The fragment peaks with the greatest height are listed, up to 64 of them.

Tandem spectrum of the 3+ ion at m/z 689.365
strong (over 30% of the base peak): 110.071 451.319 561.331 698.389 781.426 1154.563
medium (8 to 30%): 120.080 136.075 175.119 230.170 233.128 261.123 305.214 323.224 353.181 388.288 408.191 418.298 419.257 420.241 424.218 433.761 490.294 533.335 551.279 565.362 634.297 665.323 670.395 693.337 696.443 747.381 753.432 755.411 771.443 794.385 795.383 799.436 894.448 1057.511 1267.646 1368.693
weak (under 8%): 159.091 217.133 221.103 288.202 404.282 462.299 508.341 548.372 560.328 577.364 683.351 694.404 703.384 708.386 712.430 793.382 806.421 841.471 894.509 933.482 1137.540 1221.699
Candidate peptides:
* [TMTpro]-NAAHTLPYFLGC[Carbamidomethyl]LER [99%]
PTMs: a TMTpro tag on the N-terminus and carbamidomethylation on C12 | Chemical formula: C87[13C]7H145N23[15N]2O25S | Theoretical neutral mass: 2065.0740 Da | Explained intensity: 62% | Backbone bonds with an ion: 11 of 14 | Protein's organism: Mus musculus | Order not fixed by the main ion series: G11-E14
Peak annotations: 110.071 [H immonium], 120.080 [F immonium], 136.075 [Y immonium], 175.119 [y1], 233.128 [int(PY-CO)], 261.123 [int(PY)], 305.214 [whole tag], 408.191 [int(PYF)], 419.257 [b1], 462.299 [a2], 490.294 [b2], 533.335 [a3], 561.331 [b3], 634.297 [y5], 670.395 [a4], 698.389 [b4], 708.386 [b10-NH3++], 747.381 [y6], 771.443 [a5], 781.426 [b5-H2O], 799.436 [b5], 894.448 [y7], 894.509 [b6-H2O], 1057.511 [y8], 1137.540 [y9-NH3], 1154.563 [y9], 1267.646 [y10], 1368.693 [y11]

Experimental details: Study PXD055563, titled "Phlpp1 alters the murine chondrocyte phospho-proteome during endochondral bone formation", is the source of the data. The specimen is from Mus musculus. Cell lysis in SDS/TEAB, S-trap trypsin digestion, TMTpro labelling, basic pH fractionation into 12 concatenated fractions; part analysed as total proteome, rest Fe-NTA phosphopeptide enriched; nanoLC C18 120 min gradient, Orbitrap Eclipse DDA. Recorded for this sample: material: chondrocytes; extract: total protein (unenriched); fraction: 01. The peptides result from digestion with trypsin.